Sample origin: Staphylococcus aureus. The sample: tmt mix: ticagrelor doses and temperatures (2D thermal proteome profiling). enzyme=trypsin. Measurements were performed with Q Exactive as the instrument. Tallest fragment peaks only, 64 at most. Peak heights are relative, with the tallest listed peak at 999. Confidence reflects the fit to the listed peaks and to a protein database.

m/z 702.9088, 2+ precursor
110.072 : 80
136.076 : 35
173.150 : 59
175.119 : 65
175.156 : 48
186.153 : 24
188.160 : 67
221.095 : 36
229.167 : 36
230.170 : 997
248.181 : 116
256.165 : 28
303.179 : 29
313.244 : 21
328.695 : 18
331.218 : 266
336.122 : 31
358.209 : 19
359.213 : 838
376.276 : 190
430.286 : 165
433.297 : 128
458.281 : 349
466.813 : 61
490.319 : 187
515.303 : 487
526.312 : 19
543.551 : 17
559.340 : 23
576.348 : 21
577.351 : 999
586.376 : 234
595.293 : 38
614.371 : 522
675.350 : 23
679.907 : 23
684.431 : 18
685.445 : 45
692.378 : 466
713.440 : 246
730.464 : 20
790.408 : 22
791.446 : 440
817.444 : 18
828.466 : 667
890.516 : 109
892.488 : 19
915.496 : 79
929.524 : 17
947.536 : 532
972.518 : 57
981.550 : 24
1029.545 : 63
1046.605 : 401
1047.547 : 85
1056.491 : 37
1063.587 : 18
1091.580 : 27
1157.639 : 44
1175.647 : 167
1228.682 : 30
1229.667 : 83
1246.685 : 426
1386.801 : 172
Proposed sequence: (tmt)-EVGVVDSGGK(tmt) (99%)
PTMs: a TMT 6/10/11-plex tag on the N-terminus and a TMT 6/10/11-plex tag on K10
Molecular formula: C55[13C]8H107N13[15N]2O20
Error: +0.3 ppm
Matched intensity: 80%
Bonds covered: 9 of 9
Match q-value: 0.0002
From protein: Uncharacterized protein SAV1226 (SAV1226, Q99UP2)
Location: 180-189
Measured neutral mass: 1403.803 Da
Marked peaks:
230.170 intact tag
256.165 VGV internal
331.218 a1+
359.213 b1+
376.276 y1+
430.286 a2+
433.297 y2+
458.281 b2+
490.319 y3+
515.303 b3+
559.340 y4-H2O+
577.351 y4+
586.376 a4+
614.371 b4+
675.350 y5-NH3+
685.445 a5+
692.378 y5+
713.440 b5+
791.446 y6+
828.466 b6+
890.516 y7+
915.496 b7+
929.524 y8-H2O+
947.536 y8+
972.518 b8+
1029.545 b9+
1046.605 y9+